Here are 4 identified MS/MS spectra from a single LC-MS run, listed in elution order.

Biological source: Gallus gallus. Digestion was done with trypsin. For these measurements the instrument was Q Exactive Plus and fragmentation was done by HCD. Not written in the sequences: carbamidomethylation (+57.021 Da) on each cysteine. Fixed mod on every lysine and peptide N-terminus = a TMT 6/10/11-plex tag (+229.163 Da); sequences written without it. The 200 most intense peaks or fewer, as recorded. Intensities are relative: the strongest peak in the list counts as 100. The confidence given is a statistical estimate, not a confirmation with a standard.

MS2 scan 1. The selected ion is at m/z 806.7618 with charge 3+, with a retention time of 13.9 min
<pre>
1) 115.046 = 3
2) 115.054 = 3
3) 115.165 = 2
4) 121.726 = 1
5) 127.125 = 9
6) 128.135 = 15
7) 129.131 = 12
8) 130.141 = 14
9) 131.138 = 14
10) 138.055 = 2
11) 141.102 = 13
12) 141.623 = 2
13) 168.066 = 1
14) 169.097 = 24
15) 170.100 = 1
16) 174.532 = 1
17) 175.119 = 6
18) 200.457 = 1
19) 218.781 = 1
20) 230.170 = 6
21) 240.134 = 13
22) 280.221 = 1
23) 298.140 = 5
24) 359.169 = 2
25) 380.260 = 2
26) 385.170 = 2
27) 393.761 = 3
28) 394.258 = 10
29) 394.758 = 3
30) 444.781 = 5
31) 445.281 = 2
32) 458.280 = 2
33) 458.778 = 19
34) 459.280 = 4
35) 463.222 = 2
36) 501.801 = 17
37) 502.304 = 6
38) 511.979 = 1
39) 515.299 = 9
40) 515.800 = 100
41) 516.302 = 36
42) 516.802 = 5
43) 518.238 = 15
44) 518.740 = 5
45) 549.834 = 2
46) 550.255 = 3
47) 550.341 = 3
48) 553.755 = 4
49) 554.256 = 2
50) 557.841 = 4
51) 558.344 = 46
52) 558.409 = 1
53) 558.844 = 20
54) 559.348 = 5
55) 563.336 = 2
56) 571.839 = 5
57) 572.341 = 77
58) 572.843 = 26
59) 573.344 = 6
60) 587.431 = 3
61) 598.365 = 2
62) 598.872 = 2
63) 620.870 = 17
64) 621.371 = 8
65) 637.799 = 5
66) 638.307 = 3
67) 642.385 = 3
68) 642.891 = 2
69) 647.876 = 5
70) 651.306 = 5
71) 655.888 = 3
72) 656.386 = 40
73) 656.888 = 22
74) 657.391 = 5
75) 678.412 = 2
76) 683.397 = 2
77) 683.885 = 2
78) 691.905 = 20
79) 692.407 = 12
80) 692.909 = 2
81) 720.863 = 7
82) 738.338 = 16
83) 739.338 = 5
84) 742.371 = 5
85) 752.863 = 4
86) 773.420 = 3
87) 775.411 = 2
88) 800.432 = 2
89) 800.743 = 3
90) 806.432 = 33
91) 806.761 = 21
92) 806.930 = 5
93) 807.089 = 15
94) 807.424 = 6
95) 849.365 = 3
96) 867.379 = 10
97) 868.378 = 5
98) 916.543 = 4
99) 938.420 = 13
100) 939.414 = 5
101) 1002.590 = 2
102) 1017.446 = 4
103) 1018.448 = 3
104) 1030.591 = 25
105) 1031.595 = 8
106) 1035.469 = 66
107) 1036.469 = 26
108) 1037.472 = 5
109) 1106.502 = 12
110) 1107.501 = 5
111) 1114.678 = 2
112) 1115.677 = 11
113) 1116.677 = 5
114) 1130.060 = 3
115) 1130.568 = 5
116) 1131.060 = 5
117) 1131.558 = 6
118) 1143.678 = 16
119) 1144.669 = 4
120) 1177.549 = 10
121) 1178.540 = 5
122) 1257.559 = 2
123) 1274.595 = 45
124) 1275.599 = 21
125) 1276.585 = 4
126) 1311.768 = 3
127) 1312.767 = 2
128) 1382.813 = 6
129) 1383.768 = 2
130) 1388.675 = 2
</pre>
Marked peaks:
175.119  y1 +R
463.222  y4 +SNS
550.255  y5 +S
651.306  y6 +T
738.338  y7 +S
867.379  y8 +E
938.420  y9 +A
1035.469  y10 +P
518.238  y10^2+
1106.502  y11 +A
553.755  y11^2+
1177.549  y12 +A
1274.595  y13 +P
637.799  y13^2+
587.431  b1 +K
394.258  b3^2+ +AE
916.543  b4 +E
458.778  b4^2+
1030.591  b5 +N
515.800  b5^2+
1143.678  b6 +L
572.341  b6^2+
620.870  b7^2+ +P
1311.768  b8 +A
656.386  b8^2+
1382.813  b9 +A
691.905  b9^2+
359.169  y3-17
849.365  y8-18
1017.446  y10-18
1257.559  y13-17
563.336  b6-18^2+
647.876  b8-17^2+
683.397  b9-17^2+
1115.677  a6
800.432  p-18^3+
800.743  p-17^3+
806.432  p^3+
141.102  int(PA-28)
169.097  int(PA)
240.134  int(PAA)
298.140  int(PAE)
385.170  int(PAES)
230.170  intact tag
127.125  reporter ion
128.135  reporter ion
129.131  reporter ion
130.141  reporter ion
131.138  reporter ion
170.100  int(PA) isotope
394.758  b3^2+ isotope
459.280  b4^2+ isotope
516.302  b5^2+ isotope
516.802  b5^2+ 2nd isotope
518.740  y10^2+ isotope
554.256  y11^2+ isotope
572.843  b6^2+ isotope
573.344  b6^2+ 2nd isotope
621.371  b7^2+ isotope
656.888  b8^2+ isotope
657.391  b8^2+ 2nd isotope
692.407  b9^2+ isotope
692.909  b9^2+ 2nd isotope
739.338  y7 isotope
806.761  p^3+ isotope
807.089  p^3+ 2nd isotope
807.424  p^3+ 3rd isotope
868.378  y8 isotope
1018.448  y10-18 isotope
1031.595  b5 isotope
1036.469  y10 isotope
1037.472  y10 2nd isotope
1107.501  y11 isotope
1116.677  a6 isotope
1275.599  y13 isotope
1312.767  b8 isotope
Proposed peptide: KAEENLPAAPAESTSSNSR isolated at M+1
How sure: firm
PTMs: only the fixed ones; Theoretical neutral mass: 2416.2600 Da; Share of listed intensity explained: 81%; Source protein: Nuclear protein, coactivator of histone transcription (NPAT, A0A8V0XE31); Species: Gallus gallus

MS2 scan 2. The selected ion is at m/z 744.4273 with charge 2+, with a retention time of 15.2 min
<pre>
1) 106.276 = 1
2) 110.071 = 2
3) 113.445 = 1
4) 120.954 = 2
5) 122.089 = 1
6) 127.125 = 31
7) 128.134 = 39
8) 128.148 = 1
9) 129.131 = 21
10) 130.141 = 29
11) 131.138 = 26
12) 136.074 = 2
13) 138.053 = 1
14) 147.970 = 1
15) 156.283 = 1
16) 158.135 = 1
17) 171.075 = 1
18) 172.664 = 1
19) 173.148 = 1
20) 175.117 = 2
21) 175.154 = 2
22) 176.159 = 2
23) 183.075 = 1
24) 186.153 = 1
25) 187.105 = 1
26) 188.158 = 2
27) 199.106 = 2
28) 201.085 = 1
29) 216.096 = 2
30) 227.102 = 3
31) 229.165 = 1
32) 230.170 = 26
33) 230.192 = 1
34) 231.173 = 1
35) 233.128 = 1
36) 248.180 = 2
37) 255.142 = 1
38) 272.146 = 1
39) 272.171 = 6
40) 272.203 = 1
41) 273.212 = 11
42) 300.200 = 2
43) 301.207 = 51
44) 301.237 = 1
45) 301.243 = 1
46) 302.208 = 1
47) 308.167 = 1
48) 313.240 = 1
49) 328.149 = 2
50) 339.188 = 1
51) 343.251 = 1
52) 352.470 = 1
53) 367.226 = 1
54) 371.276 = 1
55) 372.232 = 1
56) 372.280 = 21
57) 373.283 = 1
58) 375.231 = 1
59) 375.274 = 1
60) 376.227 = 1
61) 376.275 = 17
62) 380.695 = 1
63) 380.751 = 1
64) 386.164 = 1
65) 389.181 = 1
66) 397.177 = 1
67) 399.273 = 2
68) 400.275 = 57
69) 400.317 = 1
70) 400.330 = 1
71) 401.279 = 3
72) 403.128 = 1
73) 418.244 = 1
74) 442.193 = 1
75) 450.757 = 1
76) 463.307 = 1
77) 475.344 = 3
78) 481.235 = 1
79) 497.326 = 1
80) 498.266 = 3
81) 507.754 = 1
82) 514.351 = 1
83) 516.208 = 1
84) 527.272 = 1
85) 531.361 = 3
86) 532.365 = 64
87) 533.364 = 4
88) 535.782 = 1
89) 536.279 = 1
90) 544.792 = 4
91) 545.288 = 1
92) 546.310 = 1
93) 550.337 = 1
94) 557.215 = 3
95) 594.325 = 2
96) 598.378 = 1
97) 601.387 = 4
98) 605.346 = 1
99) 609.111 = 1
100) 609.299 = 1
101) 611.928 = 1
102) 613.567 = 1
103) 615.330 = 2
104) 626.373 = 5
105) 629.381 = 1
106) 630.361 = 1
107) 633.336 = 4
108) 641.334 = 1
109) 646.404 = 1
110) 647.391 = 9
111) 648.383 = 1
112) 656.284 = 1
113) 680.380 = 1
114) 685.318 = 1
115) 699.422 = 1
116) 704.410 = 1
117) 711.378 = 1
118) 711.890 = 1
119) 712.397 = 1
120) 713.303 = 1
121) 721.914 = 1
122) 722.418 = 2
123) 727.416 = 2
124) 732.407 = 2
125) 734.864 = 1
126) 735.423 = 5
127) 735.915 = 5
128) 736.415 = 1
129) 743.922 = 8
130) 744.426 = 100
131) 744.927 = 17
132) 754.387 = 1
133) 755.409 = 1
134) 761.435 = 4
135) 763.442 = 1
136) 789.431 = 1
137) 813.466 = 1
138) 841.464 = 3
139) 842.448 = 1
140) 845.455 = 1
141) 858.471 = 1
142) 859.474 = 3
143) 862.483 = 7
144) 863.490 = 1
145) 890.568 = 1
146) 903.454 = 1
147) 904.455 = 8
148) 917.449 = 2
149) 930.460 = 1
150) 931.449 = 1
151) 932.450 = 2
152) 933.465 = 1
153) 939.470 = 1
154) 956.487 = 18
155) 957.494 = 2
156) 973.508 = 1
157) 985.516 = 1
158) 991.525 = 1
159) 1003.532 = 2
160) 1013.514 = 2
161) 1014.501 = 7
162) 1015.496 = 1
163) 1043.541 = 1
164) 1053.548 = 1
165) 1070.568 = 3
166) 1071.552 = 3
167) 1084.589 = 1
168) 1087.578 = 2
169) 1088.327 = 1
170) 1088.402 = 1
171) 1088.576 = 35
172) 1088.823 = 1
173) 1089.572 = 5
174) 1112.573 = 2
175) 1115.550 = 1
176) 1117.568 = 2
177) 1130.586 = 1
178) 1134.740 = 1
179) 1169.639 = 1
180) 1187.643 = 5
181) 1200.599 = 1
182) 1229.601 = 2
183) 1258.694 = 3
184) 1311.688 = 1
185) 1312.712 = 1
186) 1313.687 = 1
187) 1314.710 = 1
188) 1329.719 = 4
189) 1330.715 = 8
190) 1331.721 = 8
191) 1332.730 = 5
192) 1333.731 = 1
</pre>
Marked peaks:
376.275  y1 +K
475.344  y2 +V
532.365  y3 +G
647.391  y4 +N(deam)
761.435  y5 +N
862.483  y6 +T
991.525  y7 +E
1088.576  y8 +P
544.792  y8^2+
1187.643  y9 +V
594.325  y9^2+
301.207  b1 +A
400.275  b2 +V
497.326  b3 +P
626.373  b4 +E
727.416  b5 +T
841.464  b6 +N
956.487  b7 +N(deam)
1013.514  b8 +G
1112.573  b9 +V
514.351  y3-18
629.381  y4-18
630.361  y4-17
845.455  y6-17
973.508  y7-18
1070.568  y8-18
1071.552  y8-17
535.782  y8-18^2+
1169.639  y9-18
273.212  a1
372.280  a2
598.378  a4
699.422  a5
813.466  a6
985.516  a8
735.423  p-18^2+
735.915  p-17^2+
744.426  p^2+
199.106  int(PE-28)
216.096  int(TN)
227.102  int(PE)
328.149  int(PET)
386.164  int(NN(deam)GV)
442.193  int(PETN)
557.215  int(PETNN(deam))
230.170  intact tag
127.125  reporter ion
128.134  reporter ion
129.131  reporter ion
130.141  reporter ion
131.138  reporter ion
231.173  intact tag isotope
302.208  b1 isotope
373.283  a2 isotope
401.279  b2 isotope
533.364  y3 isotope
536.279  y8-18^2+ isotope
736.415  p-17^2+ isotope
744.927  p^2+ isotope
863.490  y6 isotope
957.494  b7 isotope
1089.572  y8 isotope
Proposed peptide: AVPETNN(deam)GVK
How sure: firm
PTMs: deamidation on N7; Theoretical neutral mass: 1486.8397 Da; Share of listed intensity explained: 78%; Source protein: Peptidase inhibitor 16 (PI16, A0A8V1AB92); Species: Gallus gallus

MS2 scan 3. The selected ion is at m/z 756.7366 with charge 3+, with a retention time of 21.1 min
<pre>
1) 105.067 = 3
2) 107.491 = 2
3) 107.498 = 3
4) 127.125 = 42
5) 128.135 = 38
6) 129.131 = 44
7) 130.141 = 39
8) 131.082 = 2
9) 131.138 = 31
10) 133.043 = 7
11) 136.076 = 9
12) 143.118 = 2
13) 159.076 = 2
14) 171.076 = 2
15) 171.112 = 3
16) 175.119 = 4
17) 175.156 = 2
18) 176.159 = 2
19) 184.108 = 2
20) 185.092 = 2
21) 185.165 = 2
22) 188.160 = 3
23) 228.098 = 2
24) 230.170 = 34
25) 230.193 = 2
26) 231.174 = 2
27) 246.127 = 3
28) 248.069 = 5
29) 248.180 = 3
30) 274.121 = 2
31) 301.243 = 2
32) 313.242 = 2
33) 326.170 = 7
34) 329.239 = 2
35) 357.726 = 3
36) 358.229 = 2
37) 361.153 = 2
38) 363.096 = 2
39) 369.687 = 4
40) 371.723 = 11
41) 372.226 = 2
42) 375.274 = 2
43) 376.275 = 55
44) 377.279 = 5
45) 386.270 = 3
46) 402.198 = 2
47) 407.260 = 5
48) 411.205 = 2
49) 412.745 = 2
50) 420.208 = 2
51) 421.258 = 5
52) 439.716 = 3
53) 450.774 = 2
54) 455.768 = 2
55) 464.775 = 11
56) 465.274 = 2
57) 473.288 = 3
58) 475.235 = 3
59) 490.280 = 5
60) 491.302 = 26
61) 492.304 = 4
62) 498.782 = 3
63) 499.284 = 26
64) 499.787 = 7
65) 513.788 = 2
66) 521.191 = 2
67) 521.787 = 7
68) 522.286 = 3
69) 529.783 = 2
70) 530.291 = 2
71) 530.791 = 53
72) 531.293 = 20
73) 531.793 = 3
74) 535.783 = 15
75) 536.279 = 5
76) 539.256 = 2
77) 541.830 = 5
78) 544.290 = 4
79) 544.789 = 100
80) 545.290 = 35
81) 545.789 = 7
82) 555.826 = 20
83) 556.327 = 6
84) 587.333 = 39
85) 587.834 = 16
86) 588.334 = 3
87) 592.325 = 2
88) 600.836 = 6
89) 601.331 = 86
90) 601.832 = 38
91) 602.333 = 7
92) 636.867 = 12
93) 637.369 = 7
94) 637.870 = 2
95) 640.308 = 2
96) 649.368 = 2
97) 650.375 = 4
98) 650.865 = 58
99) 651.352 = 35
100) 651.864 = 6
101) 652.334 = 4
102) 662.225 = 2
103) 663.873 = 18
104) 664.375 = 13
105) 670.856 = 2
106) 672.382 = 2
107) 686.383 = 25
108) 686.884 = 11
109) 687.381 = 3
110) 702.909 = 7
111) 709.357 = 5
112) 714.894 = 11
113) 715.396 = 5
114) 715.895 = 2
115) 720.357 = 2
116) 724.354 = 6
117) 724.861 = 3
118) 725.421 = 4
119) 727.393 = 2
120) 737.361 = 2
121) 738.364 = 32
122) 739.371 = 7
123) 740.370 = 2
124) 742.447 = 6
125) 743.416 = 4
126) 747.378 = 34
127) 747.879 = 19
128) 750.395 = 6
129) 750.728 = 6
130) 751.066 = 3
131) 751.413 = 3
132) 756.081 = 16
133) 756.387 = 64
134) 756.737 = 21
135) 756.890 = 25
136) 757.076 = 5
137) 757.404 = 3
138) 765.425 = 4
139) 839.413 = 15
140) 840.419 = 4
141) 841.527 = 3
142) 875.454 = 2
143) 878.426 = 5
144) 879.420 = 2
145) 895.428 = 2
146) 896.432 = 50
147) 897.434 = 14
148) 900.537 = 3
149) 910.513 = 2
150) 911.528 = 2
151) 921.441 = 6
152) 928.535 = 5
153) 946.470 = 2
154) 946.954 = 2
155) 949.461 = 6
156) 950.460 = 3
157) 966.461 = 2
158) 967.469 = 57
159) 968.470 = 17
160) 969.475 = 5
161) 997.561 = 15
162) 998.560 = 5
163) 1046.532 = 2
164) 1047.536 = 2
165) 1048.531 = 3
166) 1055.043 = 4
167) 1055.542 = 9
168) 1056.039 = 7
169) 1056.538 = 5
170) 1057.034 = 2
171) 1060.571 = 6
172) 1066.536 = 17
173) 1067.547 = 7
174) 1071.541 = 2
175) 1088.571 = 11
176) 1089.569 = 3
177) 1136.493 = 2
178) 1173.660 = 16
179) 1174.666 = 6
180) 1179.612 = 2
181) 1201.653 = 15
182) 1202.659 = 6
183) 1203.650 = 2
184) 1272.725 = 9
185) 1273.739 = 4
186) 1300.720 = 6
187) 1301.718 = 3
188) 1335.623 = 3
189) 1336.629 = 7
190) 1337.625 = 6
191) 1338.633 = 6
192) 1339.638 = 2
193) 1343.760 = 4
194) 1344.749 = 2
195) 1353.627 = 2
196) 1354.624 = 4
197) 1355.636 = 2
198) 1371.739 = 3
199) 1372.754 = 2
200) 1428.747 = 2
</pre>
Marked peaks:
376.275  y1 +K
491.302  y2 +D
326.170  y3^2+ +C
738.364  y4 +S
369.687  y4^2+
839.413  y5 +T
420.208  y5^2+
896.432  y6 +G
967.469  y7 +A
1066.536  y8 +V
1179.612  y9 +L
386.270  b1 +R
742.447  b5
371.723  b5^2+
421.258  b6^2+ +V
928.535  b7 +S
464.775  b7^2+
1088.571  b8 +C
544.789  b8^2+
1201.653  b9 +L
601.331  b9^2+
1300.720  b10 +V
650.865  b10^2+
686.383  b11^2+ +A
714.894  b12^2+ +G
765.425  b13^2+ +T
946.470  b16^2+ +SCD
473.288  y2-18
720.357  y4-18
411.205  y5-18^2+
878.426  y6-18
439.716  y6-18^2+
949.461  y7-18
475.235  y7-18^2+
1048.531  y8-18
412.745  b6-17^2+
455.768  b7-18^2+
1071.541  b8-17
535.783  b8-18^2+
592.325  b9-18^2+
1060.571  a8
1173.660  a9
1272.725  a10
750.395  p-18^3+
131.082  int(GT-28)
143.118  int(LG-28)
159.076  int(GT)
171.112  int(LG)
246.127  int(CL-28)
248.069  int(SC)
274.121  int(CL)
361.153  int(SCL)
363.096  int(SCD)
133.043  imm(C(cam))
230.170  intact tag
127.125  reporter ion
128.135  reporter ion
129.131  reporter ion
130.141  reporter ion
131.138  reporter ion
231.174  intact tag isotope
372.226  b5^2+ isotope
377.279  y1 isotope
465.274  b7^2+ isotope
492.304  y2 isotope
536.279  b8-18^2+ isotope
545.290  b8^2+ isotope
545.789  b8^2+ 2nd isotope
601.832  b9^2+ isotope
602.333  b9^2+ 2nd isotope
686.884  b11^2+ isotope
687.381  b11^2+ 2nd isotope
715.396  b12^2+ isotope
715.895  b12^2+ 2nd isotope
739.371  y4 isotope
740.370  y4 2nd isotope
750.728  p-18^3+ isotope
751.066  p-18^3+ 2nd isotope
840.419  y5 isotope
897.434  y6 isotope
950.460  y7-18 isotope
968.470  y7 isotope
969.475  y7 2nd isotope
1067.547  y8 isotope
1089.569  b8 isotope
1174.666  a9 isotope
1202.659  b9 isotope
1273.739  a10 isotope
1301.718  b10 isotope
Proposed peptide: RLGGEVSCLVAGTSCDK isolated at M+1
How sure: firm
PTMs: only the fixed ones; Theoretical neutral mass: 2266.1815 Da; Share of listed intensity explained: 61%

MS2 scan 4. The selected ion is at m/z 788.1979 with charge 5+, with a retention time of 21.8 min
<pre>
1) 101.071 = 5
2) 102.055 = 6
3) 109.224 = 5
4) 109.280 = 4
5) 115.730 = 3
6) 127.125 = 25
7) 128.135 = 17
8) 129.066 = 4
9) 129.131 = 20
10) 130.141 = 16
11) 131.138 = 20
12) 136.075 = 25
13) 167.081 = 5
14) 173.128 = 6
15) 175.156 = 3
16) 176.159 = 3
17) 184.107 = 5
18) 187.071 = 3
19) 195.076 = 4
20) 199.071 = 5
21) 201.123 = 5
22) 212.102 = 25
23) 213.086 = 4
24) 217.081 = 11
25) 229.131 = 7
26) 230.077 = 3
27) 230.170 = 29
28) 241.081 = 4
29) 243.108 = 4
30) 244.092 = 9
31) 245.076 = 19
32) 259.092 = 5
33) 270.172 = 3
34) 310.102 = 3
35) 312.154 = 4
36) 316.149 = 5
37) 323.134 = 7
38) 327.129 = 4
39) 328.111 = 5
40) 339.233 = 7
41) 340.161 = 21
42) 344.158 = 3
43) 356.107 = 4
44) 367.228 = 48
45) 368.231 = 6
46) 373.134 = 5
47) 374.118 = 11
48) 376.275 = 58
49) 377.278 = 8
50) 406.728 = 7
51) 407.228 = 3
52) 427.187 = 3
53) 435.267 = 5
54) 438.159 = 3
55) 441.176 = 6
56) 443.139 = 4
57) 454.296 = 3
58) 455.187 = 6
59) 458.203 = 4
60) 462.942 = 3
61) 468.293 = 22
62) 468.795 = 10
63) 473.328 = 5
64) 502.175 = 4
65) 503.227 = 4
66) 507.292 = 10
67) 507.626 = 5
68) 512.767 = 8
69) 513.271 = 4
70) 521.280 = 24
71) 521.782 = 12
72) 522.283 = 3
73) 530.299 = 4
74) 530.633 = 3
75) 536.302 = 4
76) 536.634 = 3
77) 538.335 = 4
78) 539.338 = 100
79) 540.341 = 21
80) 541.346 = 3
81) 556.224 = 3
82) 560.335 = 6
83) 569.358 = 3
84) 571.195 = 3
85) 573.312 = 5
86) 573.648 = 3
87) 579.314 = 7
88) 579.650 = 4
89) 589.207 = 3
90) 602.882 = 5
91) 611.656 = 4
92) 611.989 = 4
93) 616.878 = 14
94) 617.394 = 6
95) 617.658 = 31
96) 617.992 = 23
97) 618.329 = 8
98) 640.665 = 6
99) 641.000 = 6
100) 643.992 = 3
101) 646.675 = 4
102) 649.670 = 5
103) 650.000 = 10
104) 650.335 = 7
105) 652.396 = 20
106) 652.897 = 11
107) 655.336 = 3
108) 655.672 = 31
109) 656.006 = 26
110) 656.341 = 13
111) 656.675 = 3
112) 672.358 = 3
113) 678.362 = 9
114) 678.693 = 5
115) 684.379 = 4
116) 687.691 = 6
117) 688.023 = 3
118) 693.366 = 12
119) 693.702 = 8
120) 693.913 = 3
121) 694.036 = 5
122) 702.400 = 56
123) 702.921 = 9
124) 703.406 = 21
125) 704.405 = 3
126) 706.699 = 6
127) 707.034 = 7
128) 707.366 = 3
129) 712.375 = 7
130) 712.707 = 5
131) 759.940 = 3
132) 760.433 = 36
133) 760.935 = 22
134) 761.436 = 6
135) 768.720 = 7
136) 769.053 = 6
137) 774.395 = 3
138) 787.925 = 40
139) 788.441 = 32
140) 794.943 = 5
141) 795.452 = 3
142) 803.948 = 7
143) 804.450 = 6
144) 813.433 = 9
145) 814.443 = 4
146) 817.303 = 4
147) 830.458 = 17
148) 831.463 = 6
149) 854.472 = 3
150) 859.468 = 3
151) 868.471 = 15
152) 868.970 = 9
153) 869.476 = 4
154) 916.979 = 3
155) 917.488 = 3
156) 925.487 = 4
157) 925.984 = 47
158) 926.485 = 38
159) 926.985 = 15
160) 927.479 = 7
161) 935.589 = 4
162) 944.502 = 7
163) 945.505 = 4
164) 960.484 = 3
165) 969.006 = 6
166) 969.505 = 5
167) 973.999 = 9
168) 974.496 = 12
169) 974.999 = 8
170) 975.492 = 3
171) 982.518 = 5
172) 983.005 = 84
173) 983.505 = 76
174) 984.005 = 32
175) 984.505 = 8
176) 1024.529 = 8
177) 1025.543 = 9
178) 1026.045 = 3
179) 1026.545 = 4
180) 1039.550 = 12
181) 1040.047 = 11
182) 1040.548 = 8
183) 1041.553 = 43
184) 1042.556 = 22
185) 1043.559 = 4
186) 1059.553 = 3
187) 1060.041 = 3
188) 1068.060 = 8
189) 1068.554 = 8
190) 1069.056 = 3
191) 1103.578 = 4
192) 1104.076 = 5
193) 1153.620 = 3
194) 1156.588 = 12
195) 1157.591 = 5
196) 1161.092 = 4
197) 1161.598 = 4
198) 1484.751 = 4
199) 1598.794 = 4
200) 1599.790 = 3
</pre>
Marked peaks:
376.275  y1 +K
539.338  y2 +Y
270.172  y2^2+
702.400  y3 +Y
830.458  y4 +Q
944.502  y5 +N
1041.553  y6 +P
521.280  y6^2+
1156.588  y7 +D
367.228  b1 +H
935.589  b4 +PNK
468.293  b4^2+
560.335  b6^2+ +PS
616.878  b7^2+ +L
652.396  b8^2+ +A
435.267  b8^3+
702.921  b9^2+ +T
760.433  b10^2+ +D
507.292  b10^3+
803.948  b11^2+ +S
536.302  b11^3+
868.471  b12^2+ +E
579.314  b12^3+
925.984  b13^2+ +D
617.658  b13^3+
983.005  b14^2+ +N
655.672  b14^3+
1039.550  b15^2+ +I
693.366  b15^3+
1068.060  b16^2+ +G
712.375  b16^3+
1103.578  b17^2+ +A
1161.092  b18^2+ +D
774.395  b18^3+
813.433  y4-17
1024.529  y6-17
512.767  y6-17^2+
693.913  b9-18^2+
794.943  b11-18^2+
859.468  b12-18^2+
916.979  b13-18^2+
973.999  b14-18^2+
974.496  b14-17^2+
1059.553  b16-17^2+
339.233  a1
129.066  int(GA)
173.128  int(SL-28)
184.107  int(PN-28)
187.071  int(AD)
199.071  int(TD-18)
201.123  int(SL)
212.102  int(PN)
213.086  int(DP)
217.081  int(TD)
230.077  int(DN)
241.081  int(EE-18)
243.108  int(NQ)
244.092  int(GAD)
245.076  int(ED)
259.092  int(EE)
316.149  int(SLD)
327.129  int(DPN)
340.161  int(PNQ)
356.107  int(DEE-18)
373.134  int(GADE)
374.118  int(DEE)
455.187  int(DPNQ)
503.227  int(PNQY)
569.358  int(PNK)
101.071  imm(Q)
102.055  imm(E)
136.075  imm(Y)
230.170  intact tag
127.125  reporter ion
128.135  reporter ion
129.131  reporter ion
130.141  reporter ion
131.138  reporter ion
368.231  b1 isotope
377.278  y1 isotope
468.795  b4^2+ isotope
507.626  b10^3+ isotope
513.271  y6-17^2+ isotope
521.782  y6^2+ isotope
522.283  y6^2+ 2nd isotope
536.634  b11^3+ isotope
540.341  y2 isotope
541.346  y2 2nd isotope
579.650  b12^3+ isotope
617.992  b13^3+ isotope
618.329  b13^3+ 2nd isotope
652.897  b8^2+ isotope
656.006  b14^3+ isotope
656.341  b14^3+ 2nd isotope
656.675  b14^3+ 3rd isotope
693.702  b15^3+ isotope
694.036  b15^3+ 2nd isotope
703.406  y3 isotope
704.405  y3 2nd isotope
712.707  b16^3+ isotope
760.935  b10^2+ isotope
761.436  b10^2+ 2nd isotope
804.450  b11^2+ isotope
814.443  y4-17 isotope
831.463  y4 isotope
868.970  b12^2+ isotope
869.476  b12^2+ 2nd isotope
917.488  b13-18^2+ isotope
926.485  b13^2+ isotope
926.985  b13^2+ 2nd isotope
927.479  b13^2+ 3rd isotope
945.505  y5 isotope
974.999  b14-17^2+ isotope
975.492  b14-17^2+ 2nd isotope
983.505  b14^2+ isotope
984.005  b14^2+ 2nd isotope
984.505  b14^2+ 3rd isotope
1040.047  b15^2+ isotope
1040.548  b15^2+ 2nd isotope
1042.556  y6 isotope
1043.559  y6 2nd isotope
1068.554  b16^2+ isotope
1069.056  b16^2+ 2nd isotope
1104.076  b17^2+ isotope
1157.591  y7 isotope
1161.598  b18^2+ isotope
Proposed peptide: HPNKPSLATDSEDNIGADEESLDPNQYYK isolated at M+2
How sure: firm
PTMs: only the fixed ones; Theoretical neutral mass: 3933.9477 Da; Share of listed intensity explained: 81%